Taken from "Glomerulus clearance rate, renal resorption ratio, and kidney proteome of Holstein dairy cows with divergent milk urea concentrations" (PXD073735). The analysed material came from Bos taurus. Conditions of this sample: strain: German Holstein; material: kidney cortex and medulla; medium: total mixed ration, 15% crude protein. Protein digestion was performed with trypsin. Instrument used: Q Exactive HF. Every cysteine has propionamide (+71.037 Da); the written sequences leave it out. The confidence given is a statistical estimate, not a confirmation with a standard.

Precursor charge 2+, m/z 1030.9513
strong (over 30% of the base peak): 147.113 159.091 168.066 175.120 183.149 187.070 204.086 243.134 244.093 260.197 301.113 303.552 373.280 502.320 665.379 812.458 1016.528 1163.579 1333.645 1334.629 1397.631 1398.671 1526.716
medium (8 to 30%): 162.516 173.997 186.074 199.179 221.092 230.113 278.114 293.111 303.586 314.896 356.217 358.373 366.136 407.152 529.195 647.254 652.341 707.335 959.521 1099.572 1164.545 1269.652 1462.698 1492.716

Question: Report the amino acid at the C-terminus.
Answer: Lysine, K.

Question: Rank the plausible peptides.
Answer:
#1 YGGEGAESM(ox)M(ox)GFFYELLK	very strong, 99%

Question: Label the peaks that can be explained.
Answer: 1333.645: y11-CH4SO, 1016.528: y8, 812.458: y6, 665.379: y5, 244.093: int. GGE, 147.113: y1, 1397.631: y11, 373.280: y3, 502.320: y4, 1163.579: y9, 301.113: int. GGEG, 1526.716: y12, 260.197: y2, 278.114: b3, 959.521: y7, 1462.698: y12-CH4SO, 221.092: b2, 356.217: int. ELL, 407.152: b4

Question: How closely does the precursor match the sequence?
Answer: The calculated m/z equals 1030.9526; accordingly, the error equals -1.3 ppm.